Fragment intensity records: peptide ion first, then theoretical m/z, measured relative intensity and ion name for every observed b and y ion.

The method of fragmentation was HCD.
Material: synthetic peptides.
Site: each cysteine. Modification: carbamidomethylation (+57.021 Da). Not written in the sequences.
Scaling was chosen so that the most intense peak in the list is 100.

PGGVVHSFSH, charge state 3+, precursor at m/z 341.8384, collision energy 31
155.0815:9 [b2]
156.0768:100 [y1]
212.1030:25 [b3]
243.1088:50 [y2]
274.1530:8 [b6^2]
307.6377:40 [y5^2]
311.1714:56 [b4]
317.6690:5 [b7^2]
357.1719:12 [y6^2]
390.1772:17 [y3]
406.7061:3 [y7^2]
410.2398:13 [b5]
435.2169:4 [y8^2]
463.7276:8 [y9^2]
477.2092:46 [y4]
614.2681:27 [y5]
713.3365:9 [y6]

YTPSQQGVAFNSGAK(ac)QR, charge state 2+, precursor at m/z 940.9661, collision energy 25
175.1190:1 [y1]
265.1183:1 [b2]
303.1775:2 [y2]
473.2831:2 [y3]
577.2617:1 [b5]
601.3416:2 [y5]
688.3737:3 [y6]
705.3203:3 [b6]
716.8682:2 [y13^2]
802.4166:6 [y7]
808.9106:100 [y15^2]
859.4344:4 [y16^2]
861.4101:4 [b8]
932.4472:10 [b9]
949.4850:8 [y8]
1020.5221:15 [y9]
1079.5156:1 [b10]
1119.5906:2 [y10]
1176.6119:10 [y11]
1304.6705:6 [y12]
1616.8140:2 [y15]

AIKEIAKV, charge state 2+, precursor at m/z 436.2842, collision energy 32
118.0863:37 [y1]
185.1284:24 [b2]
246.1812:45 [y2]
313.2234:17 [b3]
317.2183:29 [y3]
344.2236:52 [y6^2]
377.7447:2 [b7^2]
400.7657:17 [y7^2]
430.3024:24 [y4]
442.2660:100 [b4]
555.3501:23 [b5]
559.3450:47 [y5]
626.3872:23 [b6]
687.4399:100 [y6]
754.4822:3 [b7]
800.5240:4 [y7]

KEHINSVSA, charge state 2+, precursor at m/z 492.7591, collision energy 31
177.0870:100 [y2]
258.1448:5 [b2]
276.1554:3 [y3]
311.6690:9 [b5^2]
355.1850:42 [b6^2]
395.2037:11 [b3]
404.7192:11 [b7^2]
448.2352:10 [b8^2]
508.2878:14 [b4]
622.3307:12 [b5]
709.3628:41 [b6]
808.4312:32 [b7]
895.4632:3 [b8]

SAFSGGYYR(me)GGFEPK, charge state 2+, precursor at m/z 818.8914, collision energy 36
147.1128:19 [y1]
159.0764:16 [b2]
244.1656:100 [y2]
306.1448:10 [b3]
393.1768:1 [b4]
565.7851:1 [y9^2]
577.2980:1 [y5]
622.8066:2 [y11^2]
634.3195:5 [y6]
666.3226:7 [y12^2]
739.8568:14 [y13^2]
775.3754:2 [y14^2]
804.4363:2 [y7]
967.4996:5 [y8]
1060.4846:8 [b10]
1117.5061:4 [b11]
1130.5629:2 [y9]
1187.5844:8 [y10]
1244.6058:23 [y11]
1264.5746:7 [b12]
1331.6378:32 [y12]
1393.6172:41 [b13]
1478.7063:8 [y13]

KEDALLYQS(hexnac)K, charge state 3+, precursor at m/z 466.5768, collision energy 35
147.1128:80 [y1]
258.1448:55 [b2]
373.1718:55 [b3]
444.2089:40 [b4]
557.2930:90 [b5]
670.3770:100 [b6]
833.4404:45 [b7]
961.4989:15 [b8]

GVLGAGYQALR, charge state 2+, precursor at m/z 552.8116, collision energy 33
157.0972:19 [b2]
175.1190:11 [y1]
270.1812:8 [b3]
288.2030:4 [y2]
325.6847:2 [y5^2]
327.2027:5 [b4]
354.1954:2 [y6^2]
359.2401:9 [y3]
389.7140:4 [y7^2]
398.2398:2 [b5]
418.2247:2 [y8^2]
455.2613:1 [b6]
474.7667:7 [y9^2]
487.2987:16 [y4]
650.3621:14 [y5]
707.3835:59 [y6]
778.4206:27 [y7]
835.4421:100 [y8]
948.5261:23 [y9]

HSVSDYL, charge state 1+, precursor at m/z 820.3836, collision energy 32
225.0982:100 [b2]
295.1652:8 [y2]
324.1666:34 [b3]
411.1987:12 [b4]
497.2242:2 [y4]
526.2256:49 [b5]
596.2926:1 [y5]
683.3246:1 [y6]
689.2889:21 [b6]

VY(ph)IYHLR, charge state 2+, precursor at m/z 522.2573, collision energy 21
175.1190:21 [y1]
288.2030:27 [y2]
343.1053:100 [b2]
351.2083:5 [y5^2]
425.2619:45 [y3]
456.1894:44 [b3]
472.7231:62 [y6^2]
588.3253:57 [y4]
619.2527:15 [b4]
701.4093:81 [y5]
756.3116:17 [b5]
869.3957:14 [b6]
944.4390:18 [y6]

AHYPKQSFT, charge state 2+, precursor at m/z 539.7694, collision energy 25
120.0655:14 [y1]
209.1033:100 [b2]
267.1339:8 [y2]
354.1660:4 [y3]
372.1666:78 [b3]
406.7061:3 [b7^2]
435.7214:2 [y7^2]
480.2403:40 [b8^2]
482.2245:3 [y4]
504.2509:24 [y8^2]
597.3143:2 [b5]
610.3195:6 [y5]
707.3723:98 [y6]
725.3729:6 [b6]
812.4050:8 [b7]
870.4356:97 [y7]
959.4734:16 [b8]

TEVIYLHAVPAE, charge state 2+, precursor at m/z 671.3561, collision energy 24
148.0604:4 [y1]
219.0975:4 [y2]
231.0975:20 [b2]
316.1503:100 [y3]
330.1660:13 [b3]
443.2500:3 [b4]
464.2504:2 [b8^2]
513.7845:2 [b9^2]
556.3110:2 [y10^2]
562.3110:2 [b10^2]
606.3134:3 [b5]
623.3148:3 [y6]
719.3974:2 [b6]
736.3988:2 [y7]
856.4564:3 [b7]
899.4622:8 [y8]
927.4935:12 [b8]
1012.5462:10 [y9]
1026.5619:77 [b9]
1111.6146:8 [y10]
1194.6517:3 [b11]

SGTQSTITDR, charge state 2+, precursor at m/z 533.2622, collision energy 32
145.0608:8 [b2]
175.1190:23 [y1]
246.1084:11 [b3]
290.1459:6 [y2]
374.1670:7 [b4]
391.1936:32 [y3]
410.7116:5 [y7^2]
461.2354:2 [y8^2]
504.2776:25 [y4]
605.3253:39 [y5]
692.3574:100 [y6]
820.4159:30 [y7]
921.4636:3 [y8]

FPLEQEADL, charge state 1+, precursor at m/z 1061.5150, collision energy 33
132.1019:5 [y1]
245.1284:97 [b2]
247.1288:17 [y2]
358.2125:55 [b3]
487.2551:100 [b4]
575.2672:14 [y5]
615.3137:51 [b5]
744.3563:55 [b6]
815.3934:16 [b7]
914.4465:17 [y8]
930.4203:33 [b8]